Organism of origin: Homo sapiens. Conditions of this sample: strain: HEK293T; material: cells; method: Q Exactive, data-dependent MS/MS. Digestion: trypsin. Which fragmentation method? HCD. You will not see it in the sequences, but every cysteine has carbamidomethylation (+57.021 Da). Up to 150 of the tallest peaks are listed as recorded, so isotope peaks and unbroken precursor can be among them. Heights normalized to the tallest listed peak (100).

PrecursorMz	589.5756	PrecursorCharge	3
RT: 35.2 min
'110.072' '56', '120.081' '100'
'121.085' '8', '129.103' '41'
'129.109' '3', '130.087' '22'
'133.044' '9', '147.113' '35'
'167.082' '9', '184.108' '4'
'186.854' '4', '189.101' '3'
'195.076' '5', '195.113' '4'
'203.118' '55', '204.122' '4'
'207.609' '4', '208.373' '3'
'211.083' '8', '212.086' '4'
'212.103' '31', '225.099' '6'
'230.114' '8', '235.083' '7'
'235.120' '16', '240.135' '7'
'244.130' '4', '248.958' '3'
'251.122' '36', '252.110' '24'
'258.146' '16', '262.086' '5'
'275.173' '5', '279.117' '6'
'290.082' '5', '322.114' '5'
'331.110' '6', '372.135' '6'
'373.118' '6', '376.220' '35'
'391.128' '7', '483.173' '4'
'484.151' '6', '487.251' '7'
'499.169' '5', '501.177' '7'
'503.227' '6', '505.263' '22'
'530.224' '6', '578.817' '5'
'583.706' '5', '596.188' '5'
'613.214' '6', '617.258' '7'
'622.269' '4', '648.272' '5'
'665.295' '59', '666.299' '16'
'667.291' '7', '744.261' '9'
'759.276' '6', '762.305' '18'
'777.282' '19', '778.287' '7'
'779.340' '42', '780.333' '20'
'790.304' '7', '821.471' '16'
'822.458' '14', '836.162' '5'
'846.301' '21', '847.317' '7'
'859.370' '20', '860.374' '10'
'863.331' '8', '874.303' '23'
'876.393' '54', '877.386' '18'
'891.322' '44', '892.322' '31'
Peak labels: 147.113 [y1+] | 275.173 [y2+] | 376.220 [y3+] | 505.263 [y4+] | 665.295 [y5+] | 779.340 [y6+] | 876.393 [y7+] | 279.117 [b2+] | 530.224 [b4+] | 617.258 [b5+] | 777.282 [b6+] | 891.322 [b7+] | 129.103 [y1-H2O+] | 130.087 [y1-NH3+] | 258.146 [y2-NH3+] | 487.251 [y4-H2O+] | 244.130 [y4-H2O++] | 648.272 [y5-NH3+] | 762.305 [y6-NH3+] | 859.370 [y7-NH3+] | 759.276 [b6-H2O+] | 874.303 [b7-NH3+] | 251.122 [a2+] | 863.331 [a7+] | 184.108 [int. NP-CO] | 212.103 [int. NP] | 225.099 [int. HS] | 230.114 [int. TQ] | 252.110 [int. NH] | 262.086 [int. CE-CO] | 290.082 [int. CE] | 372.135 [int. CNP] | 373.118 [int. CET-H2O] | 391.128 [int. CET] | 501.177 [int. PNCE] | 110.072 [immonium H] | 120.081 [immonium F] | 133.044 [immonium C(cam)] | 121.085 [immonium F 13C] | 666.299 [y5+ 13C] | 778.287 [b6+ 13C] | 860.374 [y7-NH3+ 13C] | 892.322 [b7+ 13C]
Putative peptide: FMNHSCNPNCETQK
Assignment confidence: confident
Mods: only the fixed ones
Theoretical neutral mass: 1765.6971 Da
Precursor mass error: +4.5 ppm
Explained intensity: 73%
Cleavages seen: 11 of 13
Taxon: Homo sapiens
Measured neutral mass: 1765.705 Da
Order not shown by the fragments: F1-M2, N3-H4